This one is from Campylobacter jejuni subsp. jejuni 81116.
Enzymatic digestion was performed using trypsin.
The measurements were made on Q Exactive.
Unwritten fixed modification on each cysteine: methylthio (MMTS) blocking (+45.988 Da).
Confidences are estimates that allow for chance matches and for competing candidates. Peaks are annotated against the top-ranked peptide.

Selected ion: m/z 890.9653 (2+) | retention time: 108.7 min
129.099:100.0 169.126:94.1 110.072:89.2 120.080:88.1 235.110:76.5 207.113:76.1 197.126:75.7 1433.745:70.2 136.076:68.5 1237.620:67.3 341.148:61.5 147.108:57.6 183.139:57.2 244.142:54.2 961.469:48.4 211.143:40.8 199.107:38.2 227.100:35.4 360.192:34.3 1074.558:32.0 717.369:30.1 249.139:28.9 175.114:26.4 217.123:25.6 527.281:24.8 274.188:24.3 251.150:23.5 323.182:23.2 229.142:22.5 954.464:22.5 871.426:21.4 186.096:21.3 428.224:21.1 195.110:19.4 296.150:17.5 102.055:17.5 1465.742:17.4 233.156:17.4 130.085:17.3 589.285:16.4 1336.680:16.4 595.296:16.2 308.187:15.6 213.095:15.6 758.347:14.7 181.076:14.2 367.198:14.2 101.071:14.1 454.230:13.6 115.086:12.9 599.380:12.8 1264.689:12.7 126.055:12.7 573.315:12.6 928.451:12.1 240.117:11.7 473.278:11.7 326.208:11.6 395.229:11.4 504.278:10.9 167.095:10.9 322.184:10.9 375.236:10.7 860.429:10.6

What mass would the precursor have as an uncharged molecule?
Applying (m/z − 1.00728) × 2 yields 1779.916 Da.

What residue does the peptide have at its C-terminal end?
K (lysine).

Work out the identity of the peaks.
y3 +GYK = 367.198, y7 = 860.429, y8 +T = 961.469, y9 +I = 1074.558, y10 +Y = 1237.620, y11 +V = 1336.680, y12 +P = 1433.745, y12^2 = 717.369, b2 +SF = 235.110, y1-17 = 130.085, a2 = 207.113, internal-PVY = 360.192, internal-IPVY = 473.278, immonium E = 102.055, immonium H = 110.072, immonium F = 120.080, immonium Y = 136.076

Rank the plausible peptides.
SFIPVYITENHIGYK 0.99

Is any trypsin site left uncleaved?
Count: 0.

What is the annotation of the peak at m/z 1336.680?
The ion y11 gives the peak at m/z 1336.680; it corresponds to the last 11 residues (VYITENHIGYK), charge 1+.

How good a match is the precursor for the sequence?
Against the calculated m/z of 890.9671, the error is -2.0 ppm.

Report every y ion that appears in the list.
y3, y7, y8, y9, y10, y11 and y12.